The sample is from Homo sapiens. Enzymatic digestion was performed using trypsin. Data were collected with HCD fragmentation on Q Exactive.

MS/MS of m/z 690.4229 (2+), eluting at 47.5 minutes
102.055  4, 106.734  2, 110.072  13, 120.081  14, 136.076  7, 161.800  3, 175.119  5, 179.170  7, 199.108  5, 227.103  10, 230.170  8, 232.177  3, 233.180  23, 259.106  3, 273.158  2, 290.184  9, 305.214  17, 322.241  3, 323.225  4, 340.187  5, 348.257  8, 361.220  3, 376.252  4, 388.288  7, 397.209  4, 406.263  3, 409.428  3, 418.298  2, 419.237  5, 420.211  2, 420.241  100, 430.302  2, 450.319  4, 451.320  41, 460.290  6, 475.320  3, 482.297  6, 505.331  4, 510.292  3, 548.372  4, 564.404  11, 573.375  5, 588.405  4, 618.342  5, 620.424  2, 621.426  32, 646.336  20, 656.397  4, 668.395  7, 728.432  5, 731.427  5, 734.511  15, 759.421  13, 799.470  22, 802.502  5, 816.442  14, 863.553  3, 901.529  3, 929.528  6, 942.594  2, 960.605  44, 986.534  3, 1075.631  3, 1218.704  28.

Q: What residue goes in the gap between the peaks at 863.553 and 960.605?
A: The peaks are 97.052 apart, matching proline (P) with residue mass 97.053.

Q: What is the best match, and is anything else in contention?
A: {"[+304.2071]-DPELGLK[+304.2071]": "very high"}

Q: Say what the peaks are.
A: immonium E at 102.055, internal-PE-28 at 199.108, internal-PE at 227.103, intact tag at 305.214, internal-PEL at 340.187, internal-PELG at 397.209, b1 at 420.241, y1 at 451.320, internal-PELGL at 510.292, y2 at 564.404, a3 at 618.342, y3 at 621.426, b3 at 646.336, a4 at 731.427, y4 at 734.511, b4 at 759.421, b5 at 816.442, y5 at 863.553, a6 at 901.529, b6 at 929.528, y6-18 at 942.594, y6 at 960.605

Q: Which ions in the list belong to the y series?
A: y1, y2, y3, y4, y5 and y6.

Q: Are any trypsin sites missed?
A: No, none.